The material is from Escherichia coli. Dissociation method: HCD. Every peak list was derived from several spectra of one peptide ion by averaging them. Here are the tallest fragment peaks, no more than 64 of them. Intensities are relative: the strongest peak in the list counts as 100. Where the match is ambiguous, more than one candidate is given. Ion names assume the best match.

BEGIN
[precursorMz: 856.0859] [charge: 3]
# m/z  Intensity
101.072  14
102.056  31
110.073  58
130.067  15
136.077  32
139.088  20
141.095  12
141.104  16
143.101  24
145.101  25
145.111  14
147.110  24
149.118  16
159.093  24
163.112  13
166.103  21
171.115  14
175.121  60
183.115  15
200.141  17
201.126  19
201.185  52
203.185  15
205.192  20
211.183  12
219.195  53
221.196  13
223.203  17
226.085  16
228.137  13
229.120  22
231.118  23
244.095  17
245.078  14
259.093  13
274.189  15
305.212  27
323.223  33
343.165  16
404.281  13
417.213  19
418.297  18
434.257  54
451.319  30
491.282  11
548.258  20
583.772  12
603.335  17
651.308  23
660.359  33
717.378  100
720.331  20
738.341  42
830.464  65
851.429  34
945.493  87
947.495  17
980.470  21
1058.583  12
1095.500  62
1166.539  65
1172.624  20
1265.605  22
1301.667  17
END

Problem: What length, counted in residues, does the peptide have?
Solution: 21 residues.

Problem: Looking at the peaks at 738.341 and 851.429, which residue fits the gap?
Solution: A residue mass of 113.084, that of leucine or isoleucine (L/I), matches the observed gap of 113.088.

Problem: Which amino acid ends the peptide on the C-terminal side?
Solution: That is arginine (R).

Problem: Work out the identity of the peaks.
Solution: 717.38 [y7]; 945.49 [y9]; 830.46 [y8]; 1166.54 [b8]; 1095.50 [b7]; 175.12 [y1]; 434.26 [b1]; 738.34 [b4]; 851.43 [b5]; 660.36 [y6]; 102.06 [immonium E]; 305.21 [tag ion]; 231.12 [internal-MV]; 651.31 [b3]; 229.12 [internal-VE]; 1265.61 [b9]; 980.47 [b6]; 1172.62 [y11]; 720.33 [b4-H2O]; 201.13 [internal-SL]; 603.34 [y5]; 1301.67 [y12]; 200.14 [internal-NI-CO]; 244.10 [internal-EN]; 226.09 [internal-EN-H2O]; 343.17 [internal-VEN]; 183.12 [internal-SL-H2O]; 274.19 [y2]; 245.08 [internal-ED]; 171.12 [internal-AV]; 228.14 [internal-NI]; 1058.58 [y10]; 491.28 [b2]

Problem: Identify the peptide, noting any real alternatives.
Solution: (itraq8)-EGC(cam)SLEDAVENIDIGGPTMVR
Chance of being right: 99%
Also possible: -

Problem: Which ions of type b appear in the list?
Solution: b1, b2, b3, b4, b5, b6, b7, b8 and b9.